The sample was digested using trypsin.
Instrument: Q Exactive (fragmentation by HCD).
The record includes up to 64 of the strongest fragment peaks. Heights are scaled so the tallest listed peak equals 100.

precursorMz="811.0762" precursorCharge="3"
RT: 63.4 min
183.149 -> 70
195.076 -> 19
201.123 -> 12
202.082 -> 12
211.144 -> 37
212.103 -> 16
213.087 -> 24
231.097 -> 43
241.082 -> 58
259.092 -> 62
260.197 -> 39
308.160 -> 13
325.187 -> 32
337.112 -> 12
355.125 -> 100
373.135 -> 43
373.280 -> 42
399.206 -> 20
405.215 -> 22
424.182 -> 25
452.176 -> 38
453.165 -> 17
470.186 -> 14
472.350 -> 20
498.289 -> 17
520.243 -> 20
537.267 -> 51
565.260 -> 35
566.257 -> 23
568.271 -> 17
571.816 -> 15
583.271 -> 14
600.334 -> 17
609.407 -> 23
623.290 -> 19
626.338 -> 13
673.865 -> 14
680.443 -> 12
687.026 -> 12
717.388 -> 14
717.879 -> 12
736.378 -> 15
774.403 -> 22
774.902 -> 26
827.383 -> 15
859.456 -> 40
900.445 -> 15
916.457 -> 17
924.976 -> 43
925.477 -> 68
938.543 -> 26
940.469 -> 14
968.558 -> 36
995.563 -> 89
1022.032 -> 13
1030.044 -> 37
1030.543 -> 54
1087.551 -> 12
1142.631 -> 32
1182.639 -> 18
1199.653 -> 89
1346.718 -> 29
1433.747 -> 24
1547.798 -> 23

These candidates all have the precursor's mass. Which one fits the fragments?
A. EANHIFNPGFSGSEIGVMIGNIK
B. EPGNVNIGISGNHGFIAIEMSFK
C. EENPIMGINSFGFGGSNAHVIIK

C

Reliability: very high, 99%
Identified fragments:
mz,ion
260.197,y2
373.280,y3
472.350,y4
609.407,y5
680.443,y6
938.543,y9
995.563,y10
498.289,y10++
1142.631,y11
571.816,y11++
1199.653,y12
600.334,y12++
1346.718,y13
673.865,y13++
1433.747,y14
717.388,y14++
1547.798,y15
774.403,y15++
859.456,y17++
924.976,y18++
1030.044,y20++
259.092,b2
373.135,b3
470.186,b4
583.271,b5
1182.639,y12-NH3
916.457,y18-NH3++
241.082,b2-H2O
355.125,b3-H2O
452.176,b4-H2O
453.165,b4-NH3
565.260,b5-H2O
231.097,a2
183.149,internal PI-CO
202.082,internal NS
211.144,internal PI
212.103,internal NP
325.187,internal NPI
399.206,internal PIMG
626.338,internal PIMGIN
774.902,y15++ isotope
925.477,y18++ isotope
1030.543,y20++ isotope